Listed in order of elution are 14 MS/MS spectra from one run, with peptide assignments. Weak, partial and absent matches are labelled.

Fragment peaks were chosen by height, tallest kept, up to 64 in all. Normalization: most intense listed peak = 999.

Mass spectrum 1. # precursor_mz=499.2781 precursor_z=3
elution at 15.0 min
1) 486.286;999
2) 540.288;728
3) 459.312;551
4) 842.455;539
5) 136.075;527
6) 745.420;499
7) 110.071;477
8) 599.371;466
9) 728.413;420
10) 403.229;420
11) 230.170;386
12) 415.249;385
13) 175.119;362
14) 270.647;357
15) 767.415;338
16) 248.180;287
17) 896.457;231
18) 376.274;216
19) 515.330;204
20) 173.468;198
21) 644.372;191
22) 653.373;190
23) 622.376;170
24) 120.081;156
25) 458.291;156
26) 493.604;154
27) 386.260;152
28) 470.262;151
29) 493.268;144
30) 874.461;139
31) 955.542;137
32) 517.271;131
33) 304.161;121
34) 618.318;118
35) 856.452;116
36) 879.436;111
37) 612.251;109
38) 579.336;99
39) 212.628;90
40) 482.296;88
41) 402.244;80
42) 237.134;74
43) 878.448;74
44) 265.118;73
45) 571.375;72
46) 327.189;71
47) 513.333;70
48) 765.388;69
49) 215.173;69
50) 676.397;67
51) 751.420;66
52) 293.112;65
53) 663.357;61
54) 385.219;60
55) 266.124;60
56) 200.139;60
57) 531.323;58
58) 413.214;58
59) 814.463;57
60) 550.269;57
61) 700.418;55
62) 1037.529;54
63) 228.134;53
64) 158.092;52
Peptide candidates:
* (+229.16)-GQALENLHVER picked at isotope +1 - secure, 99%
Annotation:
110.071 → immonium H
158.092 → y1-NH3
175.119 → y1
200.139 → int NL-CO
228.134 → int NL
230.170 → tag ion
237.134 → int HV
270.647 → y4++
304.161 → y2
327.189 → y5++
385.219 → y3-H2O
403.229 → y3
415.249 → b2
458.291 → a3
470.262 → int LENL
486.286 → b3
493.268 → parent-NH3+++
493.604 → parent-NH3+++ iso1
540.288 → y4
571.375 → a4
599.371 → b4
653.373 → y5
700.418 → a5
728.413 → b5
767.415 → y6
814.463 → a6
842.455 → b6
878.448 → y7-H2O
879.436 → y7-NH3
896.457 → y7
955.542 → b7

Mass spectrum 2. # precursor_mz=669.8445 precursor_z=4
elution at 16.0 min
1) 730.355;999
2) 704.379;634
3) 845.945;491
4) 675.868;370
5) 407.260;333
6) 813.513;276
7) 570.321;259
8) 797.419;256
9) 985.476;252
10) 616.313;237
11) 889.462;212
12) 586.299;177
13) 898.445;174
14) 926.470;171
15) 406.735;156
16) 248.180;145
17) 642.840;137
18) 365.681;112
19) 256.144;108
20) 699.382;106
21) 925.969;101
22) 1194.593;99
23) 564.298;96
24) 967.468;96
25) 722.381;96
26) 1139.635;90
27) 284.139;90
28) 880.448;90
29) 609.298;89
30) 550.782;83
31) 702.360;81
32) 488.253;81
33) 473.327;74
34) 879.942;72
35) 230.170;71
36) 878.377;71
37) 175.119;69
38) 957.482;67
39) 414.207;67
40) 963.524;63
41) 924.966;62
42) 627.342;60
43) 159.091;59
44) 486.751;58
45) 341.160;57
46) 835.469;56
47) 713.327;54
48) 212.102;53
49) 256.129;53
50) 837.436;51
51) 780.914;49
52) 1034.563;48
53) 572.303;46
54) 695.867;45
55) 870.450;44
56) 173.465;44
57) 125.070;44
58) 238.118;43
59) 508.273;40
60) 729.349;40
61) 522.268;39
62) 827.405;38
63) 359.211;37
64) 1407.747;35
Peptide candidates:
* (+229.16)-EEQNPASPWGPNPNDPSRPK(+229.16) picked at isotope +1 - secure, 99%
Annotation:
159.091 → immonium W
212.102 → int NP
230.170 → tag ion
238.118 → int PAS-H2O
256.129 → int PAS
256.144 → int PW-CO
284.139 → int PW
341.160 → int PWG
359.211 → b1
407.260 → y5++
473.327 → y2
488.253 → b2
564.298 → y13+++
570.321 → y8++
616.313 → b3
627.342 → y9++
675.868 → y10++
695.867 → y11-NH3++
702.360 → a4
704.379 → y11++
713.327 → b4-NH3
730.355 → b4
797.419 → y12++
813.513 → y5
827.405 → b5
837.436 → y13-NH3++
845.945 → y13++
870.450 → a6
889.462 → y14++
898.445 → b6
957.482 → a7
967.468 → b7-H2O
985.476 → b7
1139.635 → y8
1407.747 → y11

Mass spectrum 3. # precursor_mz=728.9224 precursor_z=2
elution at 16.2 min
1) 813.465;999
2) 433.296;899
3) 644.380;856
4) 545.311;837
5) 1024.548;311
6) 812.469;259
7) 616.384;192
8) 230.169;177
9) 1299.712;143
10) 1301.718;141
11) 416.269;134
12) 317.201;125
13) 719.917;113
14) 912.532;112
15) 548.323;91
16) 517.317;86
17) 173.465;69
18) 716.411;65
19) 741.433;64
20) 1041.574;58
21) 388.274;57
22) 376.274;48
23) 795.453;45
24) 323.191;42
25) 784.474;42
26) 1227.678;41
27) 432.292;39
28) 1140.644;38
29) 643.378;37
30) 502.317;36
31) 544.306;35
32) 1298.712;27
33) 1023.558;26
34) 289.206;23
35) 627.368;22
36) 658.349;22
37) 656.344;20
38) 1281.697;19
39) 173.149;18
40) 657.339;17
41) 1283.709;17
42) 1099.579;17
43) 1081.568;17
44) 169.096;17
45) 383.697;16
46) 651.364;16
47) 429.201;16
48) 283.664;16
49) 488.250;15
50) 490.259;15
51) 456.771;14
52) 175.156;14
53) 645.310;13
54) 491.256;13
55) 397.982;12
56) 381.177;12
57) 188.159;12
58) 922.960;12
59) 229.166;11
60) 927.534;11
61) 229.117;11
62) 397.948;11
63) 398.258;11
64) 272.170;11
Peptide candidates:
* (+229.16)-SVEVPAPN(+0.98)GK(+229.16) - secure, 99%
Annotation:
169.096 → int PA
229.117 → int VE
230.169 → tag ion
289.206 → a1
317.201 → b1
376.274 → y1
381.177 → int PAPN(+0.98)
388.274 → a2
398.258 → b2-H2O
416.269 → b2
433.296 → y2
456.771 → y7++
517.317 → a3
545.311 → b3
548.323 → y3
616.384 → a4
627.368 → y4-H2O
644.380 → b4
716.411 → y5
719.917 → parent-H2O++
741.433 → b5
784.474 → a6
812.469 → b6
813.465 → y6
912.532 → y7
1023.558 → y8-H2O
1024.548 → b8
1041.574 → y8
1081.568 → b9
1140.644 → y9

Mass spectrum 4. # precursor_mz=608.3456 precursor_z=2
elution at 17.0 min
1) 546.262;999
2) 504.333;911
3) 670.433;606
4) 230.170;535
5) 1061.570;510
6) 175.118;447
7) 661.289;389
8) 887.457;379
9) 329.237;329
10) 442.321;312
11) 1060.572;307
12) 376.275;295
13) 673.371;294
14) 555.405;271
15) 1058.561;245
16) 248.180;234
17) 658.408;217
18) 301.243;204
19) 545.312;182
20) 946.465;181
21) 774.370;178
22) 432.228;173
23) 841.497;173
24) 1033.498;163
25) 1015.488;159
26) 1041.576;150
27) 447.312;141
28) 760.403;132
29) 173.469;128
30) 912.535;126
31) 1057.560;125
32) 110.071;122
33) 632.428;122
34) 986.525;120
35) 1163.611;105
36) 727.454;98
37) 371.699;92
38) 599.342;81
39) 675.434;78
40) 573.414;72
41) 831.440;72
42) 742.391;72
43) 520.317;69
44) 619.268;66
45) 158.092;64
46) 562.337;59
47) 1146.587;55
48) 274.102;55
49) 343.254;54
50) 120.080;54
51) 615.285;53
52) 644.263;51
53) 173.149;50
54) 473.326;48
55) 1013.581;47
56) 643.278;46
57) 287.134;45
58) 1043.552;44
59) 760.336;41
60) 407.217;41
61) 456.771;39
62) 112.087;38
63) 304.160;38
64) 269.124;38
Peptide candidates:
* (+229.16)-VLLN(+0.98)GNAER - secure, 99%
Annotation:
112.087 → immonium R-NH3
158.092 → y1-NH3
175.118 → y1
230.170 → tag ion
287.134 → y2-NH3
301.243 → a1
304.160 → y2
329.237 → b1
442.321 → b2
546.262 → y5
555.405 → b3
599.342 → parent-H2O++
643.278 → y6-H2O
644.263 → y6-NH3
661.289 → y6
670.433 → b4
727.454 → b5
774.370 → y7
841.497 → b6
887.457 → y8
912.535 → b7
1013.581 → a8
1041.576 → b8

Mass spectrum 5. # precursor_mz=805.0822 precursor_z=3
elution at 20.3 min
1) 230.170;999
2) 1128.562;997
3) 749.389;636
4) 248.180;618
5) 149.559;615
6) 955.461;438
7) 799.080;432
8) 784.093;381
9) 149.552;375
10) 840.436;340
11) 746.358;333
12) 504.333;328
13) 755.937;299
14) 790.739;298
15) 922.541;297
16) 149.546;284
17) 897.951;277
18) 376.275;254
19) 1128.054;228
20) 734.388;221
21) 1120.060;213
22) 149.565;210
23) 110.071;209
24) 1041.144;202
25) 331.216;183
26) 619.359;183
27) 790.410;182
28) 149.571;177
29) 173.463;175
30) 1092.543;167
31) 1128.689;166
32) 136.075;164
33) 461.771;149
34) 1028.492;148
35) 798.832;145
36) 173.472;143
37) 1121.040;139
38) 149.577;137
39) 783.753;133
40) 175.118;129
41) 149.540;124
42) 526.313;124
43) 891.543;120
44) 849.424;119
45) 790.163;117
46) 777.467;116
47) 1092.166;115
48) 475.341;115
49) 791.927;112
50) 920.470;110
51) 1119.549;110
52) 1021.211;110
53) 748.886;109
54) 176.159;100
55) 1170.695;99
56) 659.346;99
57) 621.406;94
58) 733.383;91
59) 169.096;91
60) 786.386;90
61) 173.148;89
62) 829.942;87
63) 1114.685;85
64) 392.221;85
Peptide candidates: unknown

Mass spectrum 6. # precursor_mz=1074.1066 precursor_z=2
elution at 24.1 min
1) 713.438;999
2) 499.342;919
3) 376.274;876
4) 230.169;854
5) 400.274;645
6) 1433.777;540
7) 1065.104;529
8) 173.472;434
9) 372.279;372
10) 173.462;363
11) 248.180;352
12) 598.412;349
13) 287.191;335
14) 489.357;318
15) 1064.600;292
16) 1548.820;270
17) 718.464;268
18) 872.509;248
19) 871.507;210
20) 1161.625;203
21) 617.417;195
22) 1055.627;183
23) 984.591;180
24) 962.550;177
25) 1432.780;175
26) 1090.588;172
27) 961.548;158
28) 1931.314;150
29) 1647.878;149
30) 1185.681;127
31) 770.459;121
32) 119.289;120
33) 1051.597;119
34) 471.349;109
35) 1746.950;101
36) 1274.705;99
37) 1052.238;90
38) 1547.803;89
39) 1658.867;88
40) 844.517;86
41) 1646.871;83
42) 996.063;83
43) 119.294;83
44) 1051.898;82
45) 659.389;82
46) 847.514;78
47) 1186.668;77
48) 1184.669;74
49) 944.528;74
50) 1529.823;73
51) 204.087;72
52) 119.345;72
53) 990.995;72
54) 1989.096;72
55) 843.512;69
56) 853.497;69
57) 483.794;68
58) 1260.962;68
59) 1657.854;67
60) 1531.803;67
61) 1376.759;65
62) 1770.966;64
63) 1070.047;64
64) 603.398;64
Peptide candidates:
* (+229.16)-GIVVDGTLAENETQIK(+229.16) picked at isotope +2 - probable, 90%
Annotation:
230.169 → tag ion
287.191 → b1
372.279 → a2
376.274 → y1
400.274 → b2
471.349 → a3
489.357 → y2
499.342 → b3
598.412 → b4
617.417 → y3
713.438 → b5
718.464 → y4
770.459 → b6
843.512 → a7
844.517 → a7 iso1
853.497 → b7-H2O
871.507 → b7
872.509 → b7 iso1
944.528 → y6-NH3
961.548 → y6
962.550 → y6 iso1
984.591 → b8
1055.627 → b9
1064.600 → parent-NH3++
1065.104 → parent-NH3++ iso1
1090.588 → y7
1161.625 → y8
1184.669 → b10
1185.681 → b10 iso1
1274.705 → y9
1432.780 → y11
1433.777 → y11 iso1
1547.803 → y12
1646.871 → y13
1647.878 → y13 iso1

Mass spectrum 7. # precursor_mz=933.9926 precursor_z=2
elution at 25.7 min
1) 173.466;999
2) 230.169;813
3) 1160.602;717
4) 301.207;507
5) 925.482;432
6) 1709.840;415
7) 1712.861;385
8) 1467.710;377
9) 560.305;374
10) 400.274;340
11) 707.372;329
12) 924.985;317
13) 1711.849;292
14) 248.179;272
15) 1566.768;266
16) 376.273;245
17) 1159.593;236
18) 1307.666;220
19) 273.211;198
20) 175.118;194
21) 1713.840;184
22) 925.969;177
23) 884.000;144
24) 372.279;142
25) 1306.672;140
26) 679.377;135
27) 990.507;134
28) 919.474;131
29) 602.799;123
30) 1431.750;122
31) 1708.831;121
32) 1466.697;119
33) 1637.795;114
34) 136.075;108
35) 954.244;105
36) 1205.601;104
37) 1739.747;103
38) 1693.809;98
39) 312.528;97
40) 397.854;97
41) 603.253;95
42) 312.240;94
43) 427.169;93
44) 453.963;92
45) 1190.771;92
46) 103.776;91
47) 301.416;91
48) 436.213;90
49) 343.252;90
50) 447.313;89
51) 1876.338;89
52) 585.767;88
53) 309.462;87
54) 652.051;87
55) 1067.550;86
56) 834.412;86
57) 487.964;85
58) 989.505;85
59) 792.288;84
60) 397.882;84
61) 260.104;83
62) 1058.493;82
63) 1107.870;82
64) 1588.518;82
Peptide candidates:
* (+229.16)-AVC(+57.02)FPNANTIISSSR picked at isotope +1 - secure, 99%
Annotation:
175.118 → y1
230.169 → tag ion
273.211 → a1
301.207 → b1
372.279 → a2
400.274 → b2
436.213 → y4
560.305 → b3
679.377 → a4
707.372 → b4
989.505 → b7
990.507 → b7 iso1
1159.593 → y11
1160.602 → y11 iso1
1306.672 → y12
1307.666 → y12 iso1
1466.697 → y13
1467.710 → y13 iso1

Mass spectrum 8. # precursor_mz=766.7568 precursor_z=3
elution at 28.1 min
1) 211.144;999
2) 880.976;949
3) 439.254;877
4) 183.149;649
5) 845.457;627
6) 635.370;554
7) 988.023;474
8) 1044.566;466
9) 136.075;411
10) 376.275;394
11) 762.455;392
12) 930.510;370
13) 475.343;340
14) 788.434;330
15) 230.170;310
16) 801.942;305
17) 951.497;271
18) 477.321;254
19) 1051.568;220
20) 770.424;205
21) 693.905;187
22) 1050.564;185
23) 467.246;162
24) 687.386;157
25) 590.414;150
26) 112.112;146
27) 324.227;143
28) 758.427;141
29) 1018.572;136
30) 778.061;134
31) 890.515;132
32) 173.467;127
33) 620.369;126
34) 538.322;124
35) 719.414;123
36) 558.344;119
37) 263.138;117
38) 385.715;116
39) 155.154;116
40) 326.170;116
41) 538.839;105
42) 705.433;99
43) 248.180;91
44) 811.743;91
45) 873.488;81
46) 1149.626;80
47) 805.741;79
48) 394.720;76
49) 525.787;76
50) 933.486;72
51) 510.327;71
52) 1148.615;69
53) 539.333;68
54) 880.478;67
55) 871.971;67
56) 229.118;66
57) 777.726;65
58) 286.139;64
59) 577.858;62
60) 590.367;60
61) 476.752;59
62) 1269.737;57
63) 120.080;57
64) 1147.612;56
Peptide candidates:
* (+229.16)-ASAVETYVVEGAQGDLTK(+229.16) picked at isotope +2 - secure, 99%
Annotation:
136.075 → immonium Y
230.170 → tag ion
286.139 → int VEG
376.275 → y1
477.321 → y2
558.344 → b4
687.386 → b5
705.433 → y4
762.455 → y5
770.424 → b6-H2O
788.434 → b6
873.488 → y6-NH3
890.515 → y6
933.486 → b7-H2O
951.497 → b7
1018.572 → y8
1050.564 → b8
1051.568 → b8 iso1
1147.612 → y9
1148.615 → y9 iso1
1149.626 → b9

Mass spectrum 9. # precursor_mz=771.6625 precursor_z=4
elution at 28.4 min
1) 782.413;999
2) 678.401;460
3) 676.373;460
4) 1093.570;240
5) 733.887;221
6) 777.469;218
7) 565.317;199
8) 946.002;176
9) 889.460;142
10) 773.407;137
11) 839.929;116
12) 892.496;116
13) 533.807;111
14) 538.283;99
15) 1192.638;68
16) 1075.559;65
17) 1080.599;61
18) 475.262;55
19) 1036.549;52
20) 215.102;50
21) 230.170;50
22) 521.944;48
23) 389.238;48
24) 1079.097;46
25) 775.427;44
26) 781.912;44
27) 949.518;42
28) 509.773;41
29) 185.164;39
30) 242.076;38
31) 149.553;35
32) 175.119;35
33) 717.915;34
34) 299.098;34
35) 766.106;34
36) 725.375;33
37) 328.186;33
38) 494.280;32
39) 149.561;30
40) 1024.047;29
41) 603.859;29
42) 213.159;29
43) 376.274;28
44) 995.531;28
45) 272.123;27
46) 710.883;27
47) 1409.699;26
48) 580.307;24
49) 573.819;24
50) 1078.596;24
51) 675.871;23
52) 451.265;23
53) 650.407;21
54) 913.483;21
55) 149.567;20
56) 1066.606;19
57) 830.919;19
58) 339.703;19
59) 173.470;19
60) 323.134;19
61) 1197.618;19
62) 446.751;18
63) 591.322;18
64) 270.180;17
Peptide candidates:
* (+229.16)-YTAIVDGSGVLVDPN(+0.98)GIDK(+229.16)EELYR picked at isotope +1 - probable, 90%
Annotation:
175.119 → y1
185.164 → int IV-CO
213.159 → int IV
215.102 → int VD
230.170 → tag ion
270.180 → int GVL
272.123 → int VDG
328.186 → int IVD
451.265 → y3
494.280 → b2
521.944 → y11+++
533.807 → y6++
565.317 → b3
580.307 → y4
591.322 → y7++
650.407 → a4
676.373 → y9++
678.401 → b4
725.375 → y10-NH3++
733.887 → y10++
773.407 → y11-H2O++
777.469 → b5
782.413 → y11++
830.919 → y12-H2O++
839.929 → y12++
889.460 → y13++
892.496 → b6
946.002 → y14++
949.518 → b7
995.531 → y15++
1024.047 → y16++
1036.549 → b8
1066.606 → y6
1075.559 → b9-H2O
1093.570 → b9
1192.638 → b10

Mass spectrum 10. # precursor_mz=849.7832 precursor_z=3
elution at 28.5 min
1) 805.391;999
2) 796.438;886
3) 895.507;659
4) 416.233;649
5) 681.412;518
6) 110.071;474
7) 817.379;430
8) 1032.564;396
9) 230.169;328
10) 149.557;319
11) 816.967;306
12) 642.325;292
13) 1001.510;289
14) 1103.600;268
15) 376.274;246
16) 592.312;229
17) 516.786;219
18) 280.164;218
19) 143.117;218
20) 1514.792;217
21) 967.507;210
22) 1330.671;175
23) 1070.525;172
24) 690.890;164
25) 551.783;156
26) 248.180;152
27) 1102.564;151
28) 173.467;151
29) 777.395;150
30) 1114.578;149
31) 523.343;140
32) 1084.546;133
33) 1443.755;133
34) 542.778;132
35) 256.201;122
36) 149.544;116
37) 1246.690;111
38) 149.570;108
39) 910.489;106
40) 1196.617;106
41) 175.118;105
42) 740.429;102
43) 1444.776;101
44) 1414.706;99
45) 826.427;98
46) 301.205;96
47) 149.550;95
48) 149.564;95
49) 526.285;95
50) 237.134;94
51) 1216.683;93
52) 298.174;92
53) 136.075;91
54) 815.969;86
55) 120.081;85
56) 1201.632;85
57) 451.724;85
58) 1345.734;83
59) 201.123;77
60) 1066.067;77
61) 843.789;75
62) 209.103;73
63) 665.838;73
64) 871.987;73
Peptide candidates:
* (+229.16)-ADPEYPVTVELAHVDGTFK(+229.16) picked at isotope +1 - probable, 90%
Annotation:
110.071 → immonium H
120.081 → immonium F
136.075 → immonium Y
201.123 → int VT
209.103 → int AH
230.169 → tag ion
237.134 → int HV
280.164 → int PVT-H2O
298.174 → int PVT
301.205 → b1
376.274 → y1
416.233 → b2
516.786 → y7++
523.343 → y2
526.285 → int PVTVE
642.325 → b4
681.412 → y4
777.395 → a5
796.438 → y5
805.391 → b5
826.427 → b13++
895.507 → y6
1001.510 → b7
1032.564 → y7
1066.067 → y17++
1084.546 → b8-H2O
1102.564 → b8
1103.600 → y8
1114.578 → y18-H2O++
1201.632 → b9
1216.683 → y9
1330.671 → b10
1345.734 → y10
1443.755 → b11
1514.792 → b12

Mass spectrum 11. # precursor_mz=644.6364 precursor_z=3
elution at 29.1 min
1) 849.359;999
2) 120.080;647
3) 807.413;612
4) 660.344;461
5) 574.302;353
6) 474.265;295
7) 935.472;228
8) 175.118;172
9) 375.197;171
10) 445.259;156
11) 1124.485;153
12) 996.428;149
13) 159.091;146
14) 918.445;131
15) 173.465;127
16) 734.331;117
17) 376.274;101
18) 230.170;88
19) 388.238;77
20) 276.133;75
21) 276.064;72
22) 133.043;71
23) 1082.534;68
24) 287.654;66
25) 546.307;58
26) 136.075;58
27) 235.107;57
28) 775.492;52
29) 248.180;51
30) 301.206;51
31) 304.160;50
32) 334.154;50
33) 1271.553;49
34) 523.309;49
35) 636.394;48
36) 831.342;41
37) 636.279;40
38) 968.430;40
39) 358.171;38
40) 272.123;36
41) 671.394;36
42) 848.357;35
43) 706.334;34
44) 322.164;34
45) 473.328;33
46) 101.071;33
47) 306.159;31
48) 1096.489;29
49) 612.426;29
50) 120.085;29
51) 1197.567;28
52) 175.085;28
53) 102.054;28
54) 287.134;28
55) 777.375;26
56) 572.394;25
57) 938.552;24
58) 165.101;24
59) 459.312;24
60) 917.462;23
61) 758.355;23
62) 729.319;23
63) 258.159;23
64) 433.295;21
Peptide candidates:
* (+229.16)-ASGEC(+57.02)DFQFWVAER picked at isotope +1 - secure, 99%
Annotation:
101.071 → immonium Q
102.054 → immonium E
120.080 → immonium F
133.043 → immonium C(cam)
159.091 → immonium W
175.118 → y1
230.170 → tag ion
276.064 → int C(+57.02)D
276.133 → int FQ
287.134 → y2-NH3
301.206 → b1
304.160 → y2
306.159 → int FW-CO
322.164 → y5-NH3++
334.154 → int FW
358.171 → y3-NH3
375.197 → y3
388.238 → b2
445.259 → b3
474.265 → y4
546.307 → a4
574.302 → b4
660.344 → y5
706.334 → a5
734.331 → b5
807.413 → y6
831.342 → b6-H2O
849.359 → b6
917.462 → y7-H2O
918.445 → y7-NH3
935.472 → y7
968.430 → a7
996.428 → b7
1082.534 → y8
1096.489 → a8
1124.485 → b8
1197.567 → y9
1271.553 → b9

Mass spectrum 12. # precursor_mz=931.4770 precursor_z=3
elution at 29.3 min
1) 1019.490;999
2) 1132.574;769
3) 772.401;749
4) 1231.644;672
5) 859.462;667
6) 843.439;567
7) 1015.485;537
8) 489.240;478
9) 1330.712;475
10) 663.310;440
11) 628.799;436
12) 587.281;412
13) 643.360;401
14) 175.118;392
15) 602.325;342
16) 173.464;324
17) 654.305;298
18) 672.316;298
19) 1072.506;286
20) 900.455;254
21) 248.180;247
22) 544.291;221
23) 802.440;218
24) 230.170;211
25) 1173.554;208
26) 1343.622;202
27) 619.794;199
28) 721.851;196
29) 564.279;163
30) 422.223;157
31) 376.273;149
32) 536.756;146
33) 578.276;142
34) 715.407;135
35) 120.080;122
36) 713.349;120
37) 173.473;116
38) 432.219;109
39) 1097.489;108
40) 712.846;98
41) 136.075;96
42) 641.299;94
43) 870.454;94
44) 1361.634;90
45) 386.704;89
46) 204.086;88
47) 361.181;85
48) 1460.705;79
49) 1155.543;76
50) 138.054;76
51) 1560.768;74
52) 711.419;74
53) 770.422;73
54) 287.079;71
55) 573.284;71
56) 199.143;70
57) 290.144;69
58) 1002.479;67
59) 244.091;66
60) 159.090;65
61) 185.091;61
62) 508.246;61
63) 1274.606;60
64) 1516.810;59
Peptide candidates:
* (+229.16)-AQDVEAGDGTTSVVVIC(+57.02)GSLLGAADR picked at isotope +2 - secure, 99%
Annotation:
175.118 → y1
199.143 → int VV
230.170 → tag ion
244.091 → int QD
290.144 → y2
361.181 → y3
432.219 → y4
489.240 → y5
544.291 → b3
602.325 → y6
643.360 → b4
715.407 → y7
772.401 → b5
802.440 → y8
843.439 → b6
859.462 → y9
900.455 → b7
1015.485 → b8
1019.490 → y10
1072.506 → b9
1132.574 → y11
1155.543 → b10-H2O
1173.554 → b10
1231.644 → y12
1274.606 → b11
1330.712 → y13
1343.622 → b12-H2O
1361.634 → b12
1460.705 → b13
1516.810 → y15

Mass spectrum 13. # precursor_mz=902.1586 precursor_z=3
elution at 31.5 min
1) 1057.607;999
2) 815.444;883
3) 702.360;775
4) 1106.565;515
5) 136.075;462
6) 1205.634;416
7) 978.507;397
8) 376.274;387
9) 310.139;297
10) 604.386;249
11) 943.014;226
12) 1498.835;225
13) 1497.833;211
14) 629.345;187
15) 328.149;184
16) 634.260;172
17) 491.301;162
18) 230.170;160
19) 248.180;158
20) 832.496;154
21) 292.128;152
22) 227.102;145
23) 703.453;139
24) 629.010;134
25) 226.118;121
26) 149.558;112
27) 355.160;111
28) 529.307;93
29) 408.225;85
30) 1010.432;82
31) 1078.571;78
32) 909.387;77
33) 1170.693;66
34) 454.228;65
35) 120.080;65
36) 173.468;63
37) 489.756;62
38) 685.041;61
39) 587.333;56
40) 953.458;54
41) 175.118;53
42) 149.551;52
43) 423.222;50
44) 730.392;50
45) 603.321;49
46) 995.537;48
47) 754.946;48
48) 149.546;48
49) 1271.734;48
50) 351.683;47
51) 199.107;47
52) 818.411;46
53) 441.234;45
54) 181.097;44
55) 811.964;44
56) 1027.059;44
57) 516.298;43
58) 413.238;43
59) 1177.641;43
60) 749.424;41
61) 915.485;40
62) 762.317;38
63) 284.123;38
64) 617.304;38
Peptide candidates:
* (+229.16)-AGGTADLYQVPETLPQEVLDK(+229.16) picked at isotope +2 - secure, 99%
Annotation:
136.075 → immonium Y
199.107 → int PE-CO
226.118 → int PQ
227.102 → int PE
230.170 → tag ion
292.128 → int YQ
310.139 → int PET-H2O
328.149 → int PET
355.160 → int PQE
376.274 → y1
441.234 → int PETL
454.228 → int QVPE
491.301 → y2
516.298 → b4
529.307 → y7++
587.333 → b5
604.386 → y3
702.360 → b6
703.453 → y4
749.424 → y11++
815.444 → b7
832.496 → y5
978.507 → b8
1057.607 → y7
1078.571 → a9
1106.565 → b9
1170.693 → y8
1177.641 → a10
1205.634 → b10
1271.734 → y9
1497.833 → y11
1498.835 → y11 iso1

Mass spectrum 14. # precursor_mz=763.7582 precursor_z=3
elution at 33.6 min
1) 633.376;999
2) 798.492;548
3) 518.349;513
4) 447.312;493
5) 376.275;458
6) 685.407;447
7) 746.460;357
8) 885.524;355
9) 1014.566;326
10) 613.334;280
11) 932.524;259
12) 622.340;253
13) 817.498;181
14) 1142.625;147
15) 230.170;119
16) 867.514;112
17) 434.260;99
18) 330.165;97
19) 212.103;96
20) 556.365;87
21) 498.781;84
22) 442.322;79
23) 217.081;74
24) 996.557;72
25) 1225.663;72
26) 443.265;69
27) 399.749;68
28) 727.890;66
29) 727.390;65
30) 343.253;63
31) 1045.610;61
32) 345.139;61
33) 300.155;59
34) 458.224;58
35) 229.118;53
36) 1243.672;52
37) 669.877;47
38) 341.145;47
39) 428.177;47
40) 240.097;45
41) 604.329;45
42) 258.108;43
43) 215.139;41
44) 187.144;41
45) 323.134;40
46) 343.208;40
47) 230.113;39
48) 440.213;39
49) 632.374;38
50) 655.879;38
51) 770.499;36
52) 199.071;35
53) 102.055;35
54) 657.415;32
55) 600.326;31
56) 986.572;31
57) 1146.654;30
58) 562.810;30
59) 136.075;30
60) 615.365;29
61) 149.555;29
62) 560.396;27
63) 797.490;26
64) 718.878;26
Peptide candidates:
* (+229.16)-IVNELSEQTLDAIDAAK(+229.16) picked at isotope +1 - probable, 90%
Annotation:
102.055 → immonium E
187.144 → int TL-CO
199.071 → int SE-H2O
212.103 → int QT-H2O
215.139 → int TL
217.081 → int SE
229.118 → int LD
230.113 → int QT
230.170 → tag ion
240.097 → int EQ-H2O
258.108 → int EQ
300.155 → int LDA
330.165 → int ELS
343.253 → b1
345.139 → int SEQ
376.275 → y1
442.322 → b2
447.312 → y2
458.224 → int LSEQ
518.349 → y3
556.365 → b3
615.365 → y4-H2O
633.376 → y4
657.415 → a4
685.407 → b4
746.460 → y5
770.499 → a5
798.492 → b5
817.498 → y6
867.514 → b6-H2O
885.524 → b6
932.524 → y7
986.572 → a7
996.557 → b7-H2O
1014.566 → b7
1045.610 → y8
1142.625 → b8
1146.654 → y9
1225.663 → b9-H2O
1243.672 → b9

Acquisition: The specimen is from Thermochaetoides thermophila. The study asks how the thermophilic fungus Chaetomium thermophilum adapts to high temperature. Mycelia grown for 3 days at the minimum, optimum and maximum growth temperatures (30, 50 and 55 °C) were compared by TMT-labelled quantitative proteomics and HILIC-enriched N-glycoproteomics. Conditions of this sample: strain: CGMCC 3.17990; material: mycelium; medium: CCM medium; time: 3 days growth; temperature: 30, 50 and 55 °C mixed in one TMT set; fraction: 12. Proteins were cut into peptides with trypsin. Instrument: Q Exactive Plus (fragmentation by HCD).